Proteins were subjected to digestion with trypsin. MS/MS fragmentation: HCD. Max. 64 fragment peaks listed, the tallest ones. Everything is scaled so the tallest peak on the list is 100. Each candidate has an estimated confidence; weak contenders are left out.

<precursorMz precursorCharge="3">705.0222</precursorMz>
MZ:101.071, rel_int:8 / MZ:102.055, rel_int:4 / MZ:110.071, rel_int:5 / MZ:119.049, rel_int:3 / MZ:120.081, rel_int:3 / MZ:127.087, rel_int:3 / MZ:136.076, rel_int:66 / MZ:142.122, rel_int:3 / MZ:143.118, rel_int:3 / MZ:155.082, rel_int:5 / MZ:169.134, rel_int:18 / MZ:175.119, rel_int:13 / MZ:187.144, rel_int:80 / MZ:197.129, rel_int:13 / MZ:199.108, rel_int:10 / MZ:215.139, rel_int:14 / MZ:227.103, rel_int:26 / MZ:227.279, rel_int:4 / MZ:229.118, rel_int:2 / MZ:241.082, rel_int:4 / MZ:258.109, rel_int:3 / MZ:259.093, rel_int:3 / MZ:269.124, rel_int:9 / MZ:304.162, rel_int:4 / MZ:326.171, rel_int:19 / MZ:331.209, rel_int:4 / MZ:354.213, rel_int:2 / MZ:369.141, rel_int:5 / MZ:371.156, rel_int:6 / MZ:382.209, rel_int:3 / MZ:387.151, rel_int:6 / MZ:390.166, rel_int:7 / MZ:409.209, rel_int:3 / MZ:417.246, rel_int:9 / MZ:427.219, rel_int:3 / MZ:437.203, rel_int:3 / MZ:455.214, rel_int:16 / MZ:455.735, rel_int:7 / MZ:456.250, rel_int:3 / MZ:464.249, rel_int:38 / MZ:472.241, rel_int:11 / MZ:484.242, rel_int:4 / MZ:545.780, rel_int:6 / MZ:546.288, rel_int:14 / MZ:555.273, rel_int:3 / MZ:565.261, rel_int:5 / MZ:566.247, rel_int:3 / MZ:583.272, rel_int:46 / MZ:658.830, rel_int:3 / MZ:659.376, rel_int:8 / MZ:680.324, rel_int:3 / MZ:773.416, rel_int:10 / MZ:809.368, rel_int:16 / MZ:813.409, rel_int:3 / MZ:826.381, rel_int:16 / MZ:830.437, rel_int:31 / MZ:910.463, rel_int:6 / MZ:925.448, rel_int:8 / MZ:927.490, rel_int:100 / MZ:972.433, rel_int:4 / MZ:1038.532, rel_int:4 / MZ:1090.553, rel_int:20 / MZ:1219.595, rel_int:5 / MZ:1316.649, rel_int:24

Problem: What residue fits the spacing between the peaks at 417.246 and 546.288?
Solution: A gap of 129.042 fits glutamate (E), residue mass 129.043.

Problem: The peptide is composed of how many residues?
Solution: Number of residues: 18.

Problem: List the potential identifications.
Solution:
* TIPVEEQPEYPGNLELER	0.99

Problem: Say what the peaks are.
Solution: 101.07 is imm(Q), 102.06 is imm(E), 127.09 is int PG-CO, 136.08 is imm(Y), 155.08 is int PG, 175.12 is y1, 187.14 is a2, 197.13 is b2-H2O, 199.11 is int PE-CO, 215.14 is b2, 227.10 is int PE, 229.12 is int VE, 241.08 is int EE-H2O, 258.11 is int EQ, 259.09 is int EE, 269.12 is int PGN, 304.16 is y2, 326.17 is int PVE, 369.14 is int EEQ-H2O, 382.21 is int PGNL, 387.15 is int EEQ, 390.17 is int PEY, 417.25 is y3, 455.21 is int PVEE, 455.74 is y8-NH3^2, 464.25 is y8^2, 545.78 is y9^2, 546.29 is y4, 583.27 is int PVEEQ, 658.83 is y11^2, 659.38 is y5, 680.32 is int PVEEQP, 773.42 is y6, 813.41 is y7-NH3, 830.44 is y7, 910.46 is y8-NH3, 927.49 is y8, 1090.55 is y9, 1219.60 is y10, 1316.65 is y11

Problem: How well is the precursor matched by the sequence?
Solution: Error in ppm: +3.4 (calculated m/z 705.0198).

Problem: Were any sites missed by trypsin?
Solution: Missed cleavages: none.

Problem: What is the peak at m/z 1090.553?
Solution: The peak at m/z 1090.553 is y9: the last 9 residues (YPGNLELER), charge 1+.

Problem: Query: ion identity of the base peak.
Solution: The peak at m/z 927.490 is the ion y8, which here means the last 8 residues (PGNLELER), charge 1+.